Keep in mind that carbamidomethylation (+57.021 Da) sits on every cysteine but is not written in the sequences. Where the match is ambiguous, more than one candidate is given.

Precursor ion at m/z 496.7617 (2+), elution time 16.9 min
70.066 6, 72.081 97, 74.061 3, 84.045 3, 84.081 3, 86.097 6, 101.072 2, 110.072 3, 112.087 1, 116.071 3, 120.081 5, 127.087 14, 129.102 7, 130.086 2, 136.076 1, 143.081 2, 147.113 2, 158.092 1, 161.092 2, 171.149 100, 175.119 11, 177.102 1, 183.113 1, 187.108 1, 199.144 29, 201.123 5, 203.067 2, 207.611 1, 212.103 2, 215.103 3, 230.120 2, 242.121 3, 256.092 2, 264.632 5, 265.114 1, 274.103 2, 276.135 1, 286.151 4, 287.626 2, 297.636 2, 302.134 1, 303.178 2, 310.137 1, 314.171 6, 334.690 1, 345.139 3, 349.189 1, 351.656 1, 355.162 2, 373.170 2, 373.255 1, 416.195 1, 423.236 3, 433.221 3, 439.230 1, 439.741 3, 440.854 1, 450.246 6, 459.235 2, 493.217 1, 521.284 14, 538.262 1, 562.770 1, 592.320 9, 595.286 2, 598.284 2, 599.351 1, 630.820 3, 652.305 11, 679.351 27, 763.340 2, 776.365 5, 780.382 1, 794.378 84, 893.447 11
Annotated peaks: a_2 at 171.15, Imm-V at 72.08, y_7 at 794.38, b_2 at 199.14, y_6 at 679.35, y_4 at 521.28, y_1 at 175.12, y_8 at 893.45, y_5 at 592.32, y_3 at 450.25, b_3 at 314.17, Imm-F at 120.08, y_7-H2O at 776.37, y_2-NH3 at 286.15, DSAA internal at 345.14, VD internal at 215.10, Imm-Q-NH3 at 84.05, y_3-NH3 at 433.22, Imm-Q at 101.07, y_2 at 303.18, DSA-H2O internal at 256.09, DSA internal at 274.10, DS internal at 203.07, VDSA internal at 373.17, AA internal at 143.08, y_1-NH3 at 158.09, VDS internal at 302.13, Imm-R-NH3 at 112.09, VD-CO internal at 187.11, FQ internal at 276.14
Likeliest peptide: VVDSAAFQR
Confidence in the match: confident, 99%
PTMs: none
Calculated monoisotopic mass: 991.5087 Da
Intensity explained: 78%
Organism: Homo sapiens
Observed mass: 991.509 Da
Residues whose order the peaks leave open: none

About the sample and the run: Sample: Homo sapiens. Sample conditions: run type: fraction series; strain: Hep3B; material: cells; health: hepatocellular carcinoma; method: Q Exactive, data-dependent LC-MS/MS; fraction: fraction 4. Fragmentation was done with HCD.